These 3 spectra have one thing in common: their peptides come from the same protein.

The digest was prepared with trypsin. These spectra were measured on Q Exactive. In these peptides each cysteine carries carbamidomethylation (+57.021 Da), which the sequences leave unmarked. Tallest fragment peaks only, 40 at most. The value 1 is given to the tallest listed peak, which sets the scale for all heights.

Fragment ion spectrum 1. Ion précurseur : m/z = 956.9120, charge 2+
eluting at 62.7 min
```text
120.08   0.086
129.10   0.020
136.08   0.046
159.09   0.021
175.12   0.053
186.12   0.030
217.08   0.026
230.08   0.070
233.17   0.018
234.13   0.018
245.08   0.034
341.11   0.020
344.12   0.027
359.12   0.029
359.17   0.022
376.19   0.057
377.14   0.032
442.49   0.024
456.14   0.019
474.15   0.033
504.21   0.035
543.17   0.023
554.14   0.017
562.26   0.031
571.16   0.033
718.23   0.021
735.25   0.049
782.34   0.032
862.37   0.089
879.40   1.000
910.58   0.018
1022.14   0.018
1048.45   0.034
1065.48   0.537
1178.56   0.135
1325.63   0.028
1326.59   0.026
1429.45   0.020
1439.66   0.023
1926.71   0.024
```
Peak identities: [(120.08, "imm(F)"), (136.08, "imm(Y)"), (159.09, "imm(W)"), (175.12, "y(1)"), (217.08, "a(2)"), (230.08, "int(ND)"), (245.08, "b(2)"), (341.11, "b(3)-H2O"), (344.12, "int(NDN)"), (359.12, "b(3)"), (359.17, "y(3)-NH3"), (376.19, "y(3)"), (377.14, "int(DNF)"), (456.14, "b(4)-H2O"), (474.15, "b(4)"), (504.21, "int(PGYGE)"), (562.26, "y(5)"), (571.16, "b(5)-NH3"), (718.23, "b(6)-NH3"), (735.25, "b(6)"), (782.34, "y(7)"), (862.37, "y(8)-NH3"), (879.40, "y(8)"), (1048.45, "y(9)-NH3"), (1065.48, "y(9)"), (1178.56, "y(10)"), (1325.63, "y(11)"), (1439.66, "y(12)")]
Peptide: DENDNFIWPGYGENSR, 0.99

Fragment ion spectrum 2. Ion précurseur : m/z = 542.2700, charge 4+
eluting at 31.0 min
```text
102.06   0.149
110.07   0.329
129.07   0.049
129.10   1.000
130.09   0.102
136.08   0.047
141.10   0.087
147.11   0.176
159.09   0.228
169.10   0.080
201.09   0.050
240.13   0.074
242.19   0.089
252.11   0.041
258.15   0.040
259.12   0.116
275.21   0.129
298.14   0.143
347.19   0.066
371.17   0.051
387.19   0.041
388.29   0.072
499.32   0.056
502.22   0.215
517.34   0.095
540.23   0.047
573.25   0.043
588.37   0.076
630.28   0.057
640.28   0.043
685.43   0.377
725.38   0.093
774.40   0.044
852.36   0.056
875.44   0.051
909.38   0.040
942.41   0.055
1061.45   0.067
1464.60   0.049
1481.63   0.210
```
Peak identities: [(102.06, "imm(E)"), (110.07, "imm(H)"), (129.07, "int(AG)"), (129.10, "y(1)-H2O"), (130.09, "y(1)-NH3"), (141.10, "int(PA-CO)"), (147.11, "y(1)"), (159.09, "imm(W)"), (169.10, "int(PA)"), (201.09, "int(AE)"), (240.13, "b(2)-H2O"), (242.19, "int(LK)"), (252.11, "int(NH)"), (258.15, "b(2)"), (275.21, "y(2)"), (298.14, "int(PAE)"), (387.19, "b(3)"), (388.29, "y(3)"), (499.32, "y(4)-H2O"), (502.22, "b(4)"), (517.34, "y(4)"), (540.23, "int(HWTD)"), (573.25, "b(5)"), (588.37, "y(5)"), (630.28, "b(6)"), (685.43, "y(6)"), (942.41, "b(9)"), (1464.60, "b(13)-NH3"), (1481.63, "b(13)")]
Peptide: KEEDAGPTNHWTDPAELKK, 0.99

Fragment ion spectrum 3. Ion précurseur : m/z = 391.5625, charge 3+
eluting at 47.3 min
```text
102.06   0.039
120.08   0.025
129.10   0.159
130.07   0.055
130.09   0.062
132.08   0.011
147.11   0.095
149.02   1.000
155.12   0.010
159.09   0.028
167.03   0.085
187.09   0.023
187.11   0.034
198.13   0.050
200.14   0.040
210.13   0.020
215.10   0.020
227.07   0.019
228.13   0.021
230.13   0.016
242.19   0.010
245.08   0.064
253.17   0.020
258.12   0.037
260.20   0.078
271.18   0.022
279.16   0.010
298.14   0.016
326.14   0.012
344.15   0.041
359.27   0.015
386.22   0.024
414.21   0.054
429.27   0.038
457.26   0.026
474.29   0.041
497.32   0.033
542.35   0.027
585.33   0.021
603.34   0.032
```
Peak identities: [(102.06, "imm(E)"), (129.10, "y(1)-H2O"), (130.09, "y(1)-NH3"), (147.11, "y(1)"), (159.09, "imm(W)"), (200.14, "b(2)"), (242.19, "y(2)-H2O"), (253.17, "b(3)-H2O"), (260.20, "y(2)"), (271.18, "b(3)"), (359.27, "y(3)"), (429.27, "a(4)"), (457.26, "b(4)"), (474.29, "y(4)"), (585.33, "y(5)-H2O"), (603.34, "y(5)")]
Peptide: AKAWIEDVIK, 0.99

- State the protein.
  Phosphoenolpyruvate carboxykinase [GTP] (pckG, A0A0B7H049, Treponema phagedenis).

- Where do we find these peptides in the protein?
  AKAWIEDVIK (11-20), KEEDAGPTNHWTDPAELKK (82-100), DENDNFIWPGYGENSR (504-519).

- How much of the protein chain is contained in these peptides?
  Out of 615 residues, 45; that is 7%.